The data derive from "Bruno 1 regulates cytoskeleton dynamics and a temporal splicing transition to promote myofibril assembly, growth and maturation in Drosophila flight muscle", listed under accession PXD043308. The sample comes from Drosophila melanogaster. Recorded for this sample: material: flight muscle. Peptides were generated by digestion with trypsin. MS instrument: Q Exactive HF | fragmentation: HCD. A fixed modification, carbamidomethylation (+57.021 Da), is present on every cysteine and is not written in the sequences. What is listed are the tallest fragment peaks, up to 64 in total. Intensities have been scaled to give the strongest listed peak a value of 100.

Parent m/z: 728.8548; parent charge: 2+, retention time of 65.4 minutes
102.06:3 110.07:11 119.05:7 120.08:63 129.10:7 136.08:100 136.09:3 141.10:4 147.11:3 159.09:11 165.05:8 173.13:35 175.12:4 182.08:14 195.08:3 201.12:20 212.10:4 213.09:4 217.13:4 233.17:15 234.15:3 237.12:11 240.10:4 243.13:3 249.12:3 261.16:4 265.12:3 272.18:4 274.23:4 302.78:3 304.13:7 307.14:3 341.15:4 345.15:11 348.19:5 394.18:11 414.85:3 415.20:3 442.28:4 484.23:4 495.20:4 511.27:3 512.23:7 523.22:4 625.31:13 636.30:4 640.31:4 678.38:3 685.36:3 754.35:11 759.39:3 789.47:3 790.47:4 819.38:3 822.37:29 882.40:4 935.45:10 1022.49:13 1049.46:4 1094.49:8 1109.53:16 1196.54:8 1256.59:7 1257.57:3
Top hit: SLFSSIGELESCK
Match probability: 0.99
Modifications: only the fixed ones; Elemental formula: C62H101N15O23S; Error: +2.4 ppm; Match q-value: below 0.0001; Protein: Found in neurons, isoform K (fne, A0ACD4DAU9); Species: Drosophila melanogaster; Observed mass: 1455.695 Da
Fragment matches: 102.06 (immonium E); 120.08 (immonium F); 129.10 (y1-H2O); 147.11 (y1); 173.13 (a2); 201.12 (b2); 307.14 (y2); 348.19 (b3); 394.18 (y3); 523.22 (y4); 636.30 (y5); 822.37 (y7); 935.45 (y8); 1022.49 (y9); 1109.53 (y10); 1256.59 (y11)